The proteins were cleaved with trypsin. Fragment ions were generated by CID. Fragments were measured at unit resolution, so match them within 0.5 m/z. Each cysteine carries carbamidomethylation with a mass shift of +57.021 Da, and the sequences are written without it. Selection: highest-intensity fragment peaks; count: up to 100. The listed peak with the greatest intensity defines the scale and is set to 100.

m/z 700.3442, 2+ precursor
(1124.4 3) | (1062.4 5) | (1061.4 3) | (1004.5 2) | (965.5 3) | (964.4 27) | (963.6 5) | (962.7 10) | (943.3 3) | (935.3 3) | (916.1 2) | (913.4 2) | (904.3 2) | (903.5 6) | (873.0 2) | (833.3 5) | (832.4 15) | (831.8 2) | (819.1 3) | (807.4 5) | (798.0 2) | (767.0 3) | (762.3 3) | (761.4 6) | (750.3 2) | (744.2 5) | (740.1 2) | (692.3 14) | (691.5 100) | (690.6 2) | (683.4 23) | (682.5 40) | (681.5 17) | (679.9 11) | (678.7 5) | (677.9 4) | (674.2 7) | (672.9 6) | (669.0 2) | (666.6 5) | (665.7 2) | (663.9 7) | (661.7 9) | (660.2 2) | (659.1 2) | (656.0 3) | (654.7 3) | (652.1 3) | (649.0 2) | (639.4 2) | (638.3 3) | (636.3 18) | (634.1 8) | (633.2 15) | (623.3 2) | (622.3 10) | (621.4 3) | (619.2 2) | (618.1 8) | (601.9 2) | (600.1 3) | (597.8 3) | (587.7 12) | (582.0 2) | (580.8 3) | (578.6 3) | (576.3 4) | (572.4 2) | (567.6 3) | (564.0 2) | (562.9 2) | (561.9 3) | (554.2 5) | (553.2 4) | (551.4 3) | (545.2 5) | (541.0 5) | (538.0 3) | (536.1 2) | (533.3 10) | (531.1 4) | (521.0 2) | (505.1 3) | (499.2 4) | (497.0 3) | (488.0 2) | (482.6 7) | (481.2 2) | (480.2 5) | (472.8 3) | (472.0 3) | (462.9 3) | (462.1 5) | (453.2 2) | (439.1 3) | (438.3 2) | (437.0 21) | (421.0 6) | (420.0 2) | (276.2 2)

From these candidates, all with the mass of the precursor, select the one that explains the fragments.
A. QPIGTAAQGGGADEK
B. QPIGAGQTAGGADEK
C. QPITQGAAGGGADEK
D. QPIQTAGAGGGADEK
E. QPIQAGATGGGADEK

A

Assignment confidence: 0.99
Fragment assignments: y2 = 276.2, y4 = 462.1, b5-NH3 = 480.2, b6-NH3 = 551.4, y6 = 576.3, y13^2 = 587.7, b7-H2O = 621.4, b7-NH3 = 622.3, b7-NH3 13C = 623.3, y7 = 633.2, y7 13C = 634.1, y14^2 = 636.3, parent-H2O^2 = 691.5, y8 = 761.4, y8 13C = 762.3, b9-NH3 = 807.4, y9 = 832.4, y9 13C = 833.3, y10 = 903.5, y10 13C = 904.3, y11 = 1004.5, y12 = 1061.4